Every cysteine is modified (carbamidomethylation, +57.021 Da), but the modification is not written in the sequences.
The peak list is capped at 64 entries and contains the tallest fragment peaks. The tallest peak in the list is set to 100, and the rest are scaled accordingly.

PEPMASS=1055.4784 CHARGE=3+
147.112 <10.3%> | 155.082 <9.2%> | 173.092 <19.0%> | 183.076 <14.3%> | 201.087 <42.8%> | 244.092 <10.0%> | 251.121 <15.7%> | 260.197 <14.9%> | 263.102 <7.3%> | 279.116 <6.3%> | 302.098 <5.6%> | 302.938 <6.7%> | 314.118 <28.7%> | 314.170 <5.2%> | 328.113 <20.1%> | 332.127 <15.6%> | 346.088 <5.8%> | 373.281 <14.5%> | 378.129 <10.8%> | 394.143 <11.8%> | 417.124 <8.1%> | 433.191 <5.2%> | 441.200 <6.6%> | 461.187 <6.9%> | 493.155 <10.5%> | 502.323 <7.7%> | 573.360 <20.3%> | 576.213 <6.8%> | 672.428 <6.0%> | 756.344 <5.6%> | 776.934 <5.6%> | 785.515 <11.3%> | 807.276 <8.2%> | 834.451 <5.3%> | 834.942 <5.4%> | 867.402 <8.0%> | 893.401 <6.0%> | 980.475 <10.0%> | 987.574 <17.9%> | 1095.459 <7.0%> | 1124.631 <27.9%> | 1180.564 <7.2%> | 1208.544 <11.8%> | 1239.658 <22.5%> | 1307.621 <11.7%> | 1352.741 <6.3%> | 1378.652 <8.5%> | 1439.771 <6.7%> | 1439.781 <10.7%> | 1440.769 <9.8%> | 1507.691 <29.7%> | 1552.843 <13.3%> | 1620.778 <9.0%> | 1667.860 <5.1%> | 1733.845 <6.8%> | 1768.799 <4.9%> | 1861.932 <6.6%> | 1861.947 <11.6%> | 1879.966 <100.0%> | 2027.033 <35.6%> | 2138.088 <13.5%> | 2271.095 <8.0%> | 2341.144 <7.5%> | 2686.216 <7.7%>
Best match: EAMFDDDADQFPDDLSLDHSDLVAELLK (0.99)
PTMs: none
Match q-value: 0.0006
Organism: Cricetulus griseus
Precursor neutral mass: 3163.413 Da
Interpreted peaks:
- y(1)+, 147.11
- y(2)+, 260.20
- y(3)+, 373.28
- y(4)+, 502.32
- y(5)+, 573.36
- y(6)+, 672.43
- y(7)+, 785.52
- y(9)+, 987.57
- y(10)+, 1124.63
- y(11)+, 1239.66
- y(12)+, 1352.74
- y(13)+, 1439.77
- y(14)++, 776.93
- y(15)++, 834.45
- y(17)+, 1879.97
- y(18)+, 2027.03
- y(21)+, 2341.14
- y(24)+, 2686.22
- b(2)+, 201.09
- b(3)+, 332.13
- y(17)-H2O+, 1861.95
- b(2)-H2O+, 183.08
- b(3)-H2O+, 314.12
- b(4)-H2O+, 461.19
- b(5)-H2O+, 576.21
- a(2)+, 173.09
- DQ internal, 244.09
- MF-CO internal, 251.12
- FD internal, 263.10
- MF internal, 279.12
- DDA internal, 302.10
- AEL internal, 314.17
- PDD internal, 328.11
- DDD internal, 346.09
- FDD internal, 378.13
- MFD internal, 394.14
- DDDA internal, 417.12
- PDDL internal, 441.20
- FDDD internal, 493.16
- y(13)+ M+1, 1440.77

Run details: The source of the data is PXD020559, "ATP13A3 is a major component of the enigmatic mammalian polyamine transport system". Sample organism: Cricetulus griseus. Proteins were digested with trypsin. MS/MS acquired on Q Exactive HF. Fragment m/z values are singly charged equivalents where a charge could be assigned, and as recorded otherwise.